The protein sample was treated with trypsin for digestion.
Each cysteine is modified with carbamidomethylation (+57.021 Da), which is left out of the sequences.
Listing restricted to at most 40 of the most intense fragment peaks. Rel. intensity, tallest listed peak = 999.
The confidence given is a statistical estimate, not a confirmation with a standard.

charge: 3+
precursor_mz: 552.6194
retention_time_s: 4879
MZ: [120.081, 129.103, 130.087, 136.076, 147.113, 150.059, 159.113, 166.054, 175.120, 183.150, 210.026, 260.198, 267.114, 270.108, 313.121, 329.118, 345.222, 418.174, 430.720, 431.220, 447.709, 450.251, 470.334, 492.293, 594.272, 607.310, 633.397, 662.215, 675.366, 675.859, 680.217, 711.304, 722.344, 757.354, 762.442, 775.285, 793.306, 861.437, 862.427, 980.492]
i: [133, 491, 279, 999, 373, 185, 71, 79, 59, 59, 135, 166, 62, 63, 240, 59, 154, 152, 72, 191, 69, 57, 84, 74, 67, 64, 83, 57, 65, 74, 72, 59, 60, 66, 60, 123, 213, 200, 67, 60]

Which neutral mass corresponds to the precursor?
The expression (m/z − 1.00728) × 3 evaluates to 1654.836 Da.

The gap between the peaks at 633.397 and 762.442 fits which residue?
The peaks are 129.045 apart, matching glutamate (E) with residue mass 129.043.

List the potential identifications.
1) CKEPLEHEYPLLK 99%

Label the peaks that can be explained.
{"y1-18": 129.103, "y1-17": 130.087, "imm. Y": 136.076, "y1": 147.113, "y2": 260.198, "b3": 418.174, "b7^2": 447.709, "y7^2": 450.251, "y4": 470.334, "y5": 633.397, "y11-18^2": 675.366, "y11-17^2": 675.859, "b6": 757.354, "y6": 762.442}

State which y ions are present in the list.
y1, y2, y4, y5, y6 and y7.

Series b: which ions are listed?
b3, b6 and b7.

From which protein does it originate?
Alanine dehydrogenase 1 (F7209_05935, A0ABD6HVY5, Helicobacter pylori), residues 72 to 84 (shared; other genes: 32).

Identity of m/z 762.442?
m/z 762.442 corresponds to y6, i.e. the last 6 residues (EYPLLK), charge 1+.